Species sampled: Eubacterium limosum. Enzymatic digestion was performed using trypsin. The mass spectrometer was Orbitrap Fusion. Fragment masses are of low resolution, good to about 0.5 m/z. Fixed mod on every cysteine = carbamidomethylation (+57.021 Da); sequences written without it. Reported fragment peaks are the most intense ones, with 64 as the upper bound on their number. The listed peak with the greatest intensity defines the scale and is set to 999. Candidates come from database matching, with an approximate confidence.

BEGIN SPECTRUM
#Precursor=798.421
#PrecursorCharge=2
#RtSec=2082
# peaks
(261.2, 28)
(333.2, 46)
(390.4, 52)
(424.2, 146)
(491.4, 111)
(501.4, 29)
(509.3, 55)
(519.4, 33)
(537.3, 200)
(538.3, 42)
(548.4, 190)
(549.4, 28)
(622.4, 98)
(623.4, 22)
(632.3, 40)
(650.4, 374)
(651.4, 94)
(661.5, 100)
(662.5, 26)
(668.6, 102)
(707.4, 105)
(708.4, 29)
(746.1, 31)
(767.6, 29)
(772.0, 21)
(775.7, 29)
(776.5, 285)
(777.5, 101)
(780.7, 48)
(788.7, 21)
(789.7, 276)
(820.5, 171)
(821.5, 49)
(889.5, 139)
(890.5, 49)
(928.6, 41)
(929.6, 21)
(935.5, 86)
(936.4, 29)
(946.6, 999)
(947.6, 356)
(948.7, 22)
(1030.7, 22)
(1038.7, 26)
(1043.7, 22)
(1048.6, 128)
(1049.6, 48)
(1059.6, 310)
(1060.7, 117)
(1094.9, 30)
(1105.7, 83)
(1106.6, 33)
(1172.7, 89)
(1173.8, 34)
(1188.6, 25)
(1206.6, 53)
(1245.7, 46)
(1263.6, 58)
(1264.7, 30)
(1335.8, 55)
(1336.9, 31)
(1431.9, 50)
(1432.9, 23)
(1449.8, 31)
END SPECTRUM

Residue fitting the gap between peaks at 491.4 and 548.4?
The gap is 57.0, which matches glycine (G), residue mass 57.0.

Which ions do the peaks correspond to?
261.2 -> b2, 333.2 -> y3, 390.4 -> y4, 424.2 -> b3, 491.4 -> y5, 509.3 -> a4, 519.4 -> b4-H2O, 537.3 -> b4, 538.3 -> b4 iso1, 548.4 -> y6, 549.4 -> y6 iso1, 622.4 -> a5, 632.3 -> b5-H2O, 650.4 -> b5, 651.4 -> b5 iso1, 661.5 -> y7, 662.5 -> y7 iso1, 668.6 -> y13^2, 707.4 -> b6, 708.4 -> b6 iso1, 776.5 -> y8, 777.5 -> y8 iso1, 789.7 -> precursor-H2O^2, 820.5 -> b7, 821.5 -> b7 iso1, 889.5 -> y9, 890.5 -> y9 iso1, 928.6 -> y10-H2O, 935.5 -> b8, 936.4 -> b8 iso1, 946.6 -> y10, 947.6 -> y10 iso1, 1030.7 -> b9-H2O, 1048.6 -> b9, 1049.6 -> b9 iso1, 1059.6 -> y11, 1060.7 -> y11 iso1, 1105.7 -> b10, 1106.6 -> b10 iso1, 1172.7 -> y12, 1173.8 -> y12 iso1, 1188.6 -> b11-H2O, 1206.6 -> b11, 1245.7 -> b12-H2O, 1263.6 -> b12, 1264.7 -> b12 iso1, 1335.8 -> y13, 1336.9 -> y13 iso1, 1431.9 -> b14-H2O, 1432.9 -> b14-H2O iso1, 1449.8 -> b14

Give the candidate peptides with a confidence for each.
- MEYLIGLDLGTGSVK: high

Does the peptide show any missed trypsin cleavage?
None.

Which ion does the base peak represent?
Identity of m/z 946.6: y10 - the last 10 residues (GLDLGTGSVK), charge 1+.

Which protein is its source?
Xylulose kinase (xylB_5, A0A6N3B300), residues 1 to 15; number of other genes with the same peptide: 1.